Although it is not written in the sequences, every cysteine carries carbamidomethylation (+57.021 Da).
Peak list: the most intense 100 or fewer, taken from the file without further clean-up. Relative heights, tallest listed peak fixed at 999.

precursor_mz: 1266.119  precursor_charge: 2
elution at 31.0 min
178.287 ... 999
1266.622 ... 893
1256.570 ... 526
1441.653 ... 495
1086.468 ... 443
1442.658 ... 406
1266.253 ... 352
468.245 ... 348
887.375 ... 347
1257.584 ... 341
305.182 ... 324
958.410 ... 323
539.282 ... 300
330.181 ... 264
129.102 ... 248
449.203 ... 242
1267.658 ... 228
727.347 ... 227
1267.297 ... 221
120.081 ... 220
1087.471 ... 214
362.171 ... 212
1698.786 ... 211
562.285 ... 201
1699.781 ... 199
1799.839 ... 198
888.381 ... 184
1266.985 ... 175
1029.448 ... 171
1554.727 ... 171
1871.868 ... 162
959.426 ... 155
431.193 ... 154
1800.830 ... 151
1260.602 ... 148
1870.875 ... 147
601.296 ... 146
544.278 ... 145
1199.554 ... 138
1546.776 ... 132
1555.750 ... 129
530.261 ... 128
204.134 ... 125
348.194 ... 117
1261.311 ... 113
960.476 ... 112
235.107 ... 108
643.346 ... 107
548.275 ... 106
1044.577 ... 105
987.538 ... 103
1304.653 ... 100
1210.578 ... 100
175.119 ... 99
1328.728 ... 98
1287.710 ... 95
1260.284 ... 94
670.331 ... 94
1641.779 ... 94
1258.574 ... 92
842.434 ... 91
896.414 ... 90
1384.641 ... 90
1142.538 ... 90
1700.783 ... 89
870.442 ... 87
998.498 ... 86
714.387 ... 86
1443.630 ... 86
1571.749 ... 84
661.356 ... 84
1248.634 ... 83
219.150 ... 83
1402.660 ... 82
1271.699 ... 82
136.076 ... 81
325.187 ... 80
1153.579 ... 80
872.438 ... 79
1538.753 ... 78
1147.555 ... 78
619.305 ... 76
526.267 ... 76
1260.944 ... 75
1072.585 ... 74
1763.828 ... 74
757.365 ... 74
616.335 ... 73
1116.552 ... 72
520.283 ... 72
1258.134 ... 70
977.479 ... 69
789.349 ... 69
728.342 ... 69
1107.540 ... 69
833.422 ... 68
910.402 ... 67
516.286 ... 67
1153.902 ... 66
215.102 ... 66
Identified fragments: imm F at 120.081, y1-H2O at 129.102, imm Y at 136.076, y2 at 204.134, internal VD at 215.102, internal SF at 235.107, y3 at 305.182, b3-H2O at 330.181, b3 at 348.194, internal FVD at 362.171, internal SFVD at 449.203, y4 at 468.245, y5 at 539.282, b5-H2O at 544.278, b5 at 562.285, b6-H2O at 643.346, b6 at 661.356, b7-H2O at 714.387, y7 at 727.347, y8 at 887.375, y8 isotope at 888.381, y9 at 958.410, y10 at 1029.448, y11 at 1086.468, y11 isotope at 1087.471, y12 at 1199.554, y13 at 1256.570, y14 at 1384.641, y15 at 1441.653, y15 isotope at 1442.658, y16 at 1554.727, y17 at 1641.779, y18 at 1698.786, y18 isotope at 1699.781, y18 2nd isotope at 1700.783, y19 at 1799.839, y19 isotope at 1800.830, y20 at 1870.875, y20 isotope at 1871.868
Candidate: LSFVDVATGSLGQGLGAACGMAYTGK
How sure: near certain, 99%
Mods: only the fixed ones | Elemental formula: C109H175N29O36S2 | Monoisotopic mass: 2530.2196 Da | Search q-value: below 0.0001 | Protein: Transketolase-like protein 2 (Tktl2, Q9D4D4) | Residues: 117-142 | Stretches of unproven order: L1-F3, V4-D5, G20-M21, G25-K26

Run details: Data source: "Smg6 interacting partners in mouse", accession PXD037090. Taxonomy: Mus musculus. Sample details: material: chromatoid body from testis; genotype: control (Smg6 floxed, Ngn3-Cre negative); extract: DDX4 immunoprecipitation (chromatoid body isolation). The enzyme used for digestion was trypsin. The measurements used LTQ Orbitrap Elite as the mass spectrometer and HCD for fragmentation.